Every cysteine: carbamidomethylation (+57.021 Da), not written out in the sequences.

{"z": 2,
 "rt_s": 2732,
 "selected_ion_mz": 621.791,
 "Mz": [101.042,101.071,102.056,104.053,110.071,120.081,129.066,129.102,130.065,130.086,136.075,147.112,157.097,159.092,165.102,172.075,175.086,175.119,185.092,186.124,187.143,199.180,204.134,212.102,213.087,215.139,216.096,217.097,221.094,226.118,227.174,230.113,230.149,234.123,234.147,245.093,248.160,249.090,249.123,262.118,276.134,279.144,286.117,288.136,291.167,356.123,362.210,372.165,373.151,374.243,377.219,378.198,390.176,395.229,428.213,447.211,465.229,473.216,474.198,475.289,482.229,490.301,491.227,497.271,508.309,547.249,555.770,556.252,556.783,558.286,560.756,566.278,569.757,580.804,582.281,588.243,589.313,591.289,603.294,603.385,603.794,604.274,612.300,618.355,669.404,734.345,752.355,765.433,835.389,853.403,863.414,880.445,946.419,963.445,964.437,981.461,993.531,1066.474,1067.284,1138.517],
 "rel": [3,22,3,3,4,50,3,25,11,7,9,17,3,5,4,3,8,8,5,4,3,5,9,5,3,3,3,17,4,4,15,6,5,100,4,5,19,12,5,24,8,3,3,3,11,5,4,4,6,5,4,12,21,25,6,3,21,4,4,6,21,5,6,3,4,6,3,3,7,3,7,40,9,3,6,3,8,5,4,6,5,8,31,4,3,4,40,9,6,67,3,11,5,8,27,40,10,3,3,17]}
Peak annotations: [(147.11, "y1 +K"), (204.13, "y2 +G"), (291.17, "y3 +S"), (378.20, "y4 +S"), (465.23, "y5 +S"), (566.28, "y6 +T"), (752.36, "y7 +W"), (853.40, "y8 +T"), (981.46, "y9 +Q"), (262.12, "b2 +NF"), (390.18, "b3 +Q"), (491.23, "b4 +T"), (129.10, "y1-H2O"), (130.09, "y1-NH3"), (186.12, "y2-H2O"), (734.35, "y7-H2O"), (835.39, "y8-H2O"), (963.45, "y9-H2O"), (964.44, "y9-NH3"), (482.23, "y9-H2O^2+"), (556.25, "y10-NH3^2+"), (245.09, "b2-NH3"), (372.17, "b3-H2O"), (373.15, "b3-NH3"), (473.22, "b4-H2O"), (474.20, "b4-NH3"), (234.12, "a2"), (212.10, "int. QT-H2O"), (230.11, "int. QT"), (276.13, "int. FQ"), (288.14, "int. TW"), (101.07, "Q immonium"), (120.08, "F immonium"), (159.09, "W immonium")]
Proposed peptides:
- NFQTWTSSSGK (99%)
Modifications: none
Formula: C54H79N15O19
Explained intensity: 60%
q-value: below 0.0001
Precursor neutral mass: 1241.567 Da

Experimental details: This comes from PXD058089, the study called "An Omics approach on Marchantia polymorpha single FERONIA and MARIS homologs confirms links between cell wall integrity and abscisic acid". The sample was sourced from Marchantia polymorpha. Conditions of this sample: run type: fraction series; material: thallus with rhizoids; pooled conditions: Tak-1, Tak-2, Mpfer-1, Mpmri-1; extract: strong cation exchange fractionation; fraction: SCX fraction 8. The protein sample was treated with trypsin for digestion. Instrument used: Q Exactive Plus. Fragmentation used: HCD.